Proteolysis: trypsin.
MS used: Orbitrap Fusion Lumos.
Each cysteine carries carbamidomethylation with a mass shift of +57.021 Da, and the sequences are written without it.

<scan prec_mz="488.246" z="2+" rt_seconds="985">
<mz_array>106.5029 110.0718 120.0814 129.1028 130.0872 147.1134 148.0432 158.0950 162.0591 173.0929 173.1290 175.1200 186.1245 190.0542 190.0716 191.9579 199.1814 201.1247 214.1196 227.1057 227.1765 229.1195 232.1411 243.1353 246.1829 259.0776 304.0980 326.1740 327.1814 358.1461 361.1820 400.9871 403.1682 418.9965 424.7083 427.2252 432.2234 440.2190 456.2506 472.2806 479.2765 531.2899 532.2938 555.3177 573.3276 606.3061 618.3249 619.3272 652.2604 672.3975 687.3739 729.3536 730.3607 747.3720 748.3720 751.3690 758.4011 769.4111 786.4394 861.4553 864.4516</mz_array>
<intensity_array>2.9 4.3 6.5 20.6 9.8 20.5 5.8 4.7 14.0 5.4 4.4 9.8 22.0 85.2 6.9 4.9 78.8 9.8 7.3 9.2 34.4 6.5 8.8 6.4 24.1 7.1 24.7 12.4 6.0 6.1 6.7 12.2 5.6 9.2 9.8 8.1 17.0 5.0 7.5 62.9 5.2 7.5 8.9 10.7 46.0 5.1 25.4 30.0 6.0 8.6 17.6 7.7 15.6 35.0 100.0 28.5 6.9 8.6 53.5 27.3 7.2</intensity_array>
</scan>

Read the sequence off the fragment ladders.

Precursor m/z 488.246, charge 2+, neutral mass 974.477 Da.

From a start of water plus a proton (19.018), the y ions read from the C-terminal end:
y1 147.1134: +128.0956 = K
y2 246.1829: +99.0695 = V
y4 472.2806: +226.0977 = a gap (could be E + P, in either order)
y5 573.3276: +101.0470 = T
y6 672.3975: +99.0699 = V
y7 786.4394: +114.0419 = N
Last y -> MH+ (whole peptide): 189.05 = M(+15.99) with the terminal +42.01

b-ion series, N-terminus onward, starting at 1.007 (a proton):
b1 190.0542: +189.0469 = M(+15.99) with the terminal +42.01
b2 304.0980: +114.0438 = N
b3 403.1682: +99.0702 = V

These singly charged ions give only part of the sequence: [Acetyl]-M[Oxidation]NVT[gap 226.0977]VK.

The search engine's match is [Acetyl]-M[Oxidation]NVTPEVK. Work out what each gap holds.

Gap 226.0977 -> PE (226.095)
The whole peptide comes to 974.474 Da, against 974.477 measured.

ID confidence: 0.99
Identified fragments:
147.1134,y1
246.1829,y2
472.2806,y4
573.3276,y5
672.3975,y6
786.4394,y7
190.0542,b1
304.0980,b2
403.1682,b3
129.1028,y1-H2O
130.0872,y1-NH3
555.3177,y5-H2O
769.4111,y7-NH3
440.2190,b4-CH4SO
162.0591,a1
456.2506,precursor-CH4SO 2+
326.1740,PEV internal
Likely co-fragmented peptide: ILESVAEGR [z=2] - y1 175.1200, b2 227.1765, y2 232.1411, y3 361.1820, y4 432.2234, y5 531.2899, y6 618.3249, y7 747.3720